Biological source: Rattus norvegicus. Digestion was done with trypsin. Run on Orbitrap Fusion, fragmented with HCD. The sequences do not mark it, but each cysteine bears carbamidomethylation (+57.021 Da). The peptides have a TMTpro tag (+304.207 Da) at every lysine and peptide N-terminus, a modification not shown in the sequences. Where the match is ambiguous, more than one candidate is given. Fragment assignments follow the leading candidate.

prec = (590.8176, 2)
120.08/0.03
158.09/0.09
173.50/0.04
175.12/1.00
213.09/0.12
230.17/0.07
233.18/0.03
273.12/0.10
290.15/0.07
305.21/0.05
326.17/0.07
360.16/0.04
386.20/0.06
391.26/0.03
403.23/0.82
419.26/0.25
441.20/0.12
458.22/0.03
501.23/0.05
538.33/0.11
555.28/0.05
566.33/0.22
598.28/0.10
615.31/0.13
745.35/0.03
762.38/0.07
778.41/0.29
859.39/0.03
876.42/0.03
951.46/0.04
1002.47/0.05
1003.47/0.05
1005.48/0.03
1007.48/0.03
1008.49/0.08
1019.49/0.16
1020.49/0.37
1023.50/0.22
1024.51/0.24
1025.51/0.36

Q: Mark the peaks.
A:
y1 175.12
y2 290.15
y3 403.23
y5 615.31
y6 762.38
b1 419.26
b2 566.33
b4 778.41
y1-NH3 158.09
y2-NH3 273.12
y3-NH3 386.20
y4-NH3 501.23
y5-NH3 598.28
y6-NH3 745.35
a1 391.26
a2 538.33
internal-PD 213.09
internal-PDL 326.17
internal-FPD 360.16
internal-PDLD 441.20
imm. F 120.08
tag ion 305.21

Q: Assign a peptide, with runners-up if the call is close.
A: {"NFPDLDR": "99%"}

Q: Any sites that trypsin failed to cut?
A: No missed cleavages.

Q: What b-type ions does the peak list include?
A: b1, b2 and b4.

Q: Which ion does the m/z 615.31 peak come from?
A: The m/z 615.31 peak is y5, meaning the last 5 residues (PDLDR), charge 1+.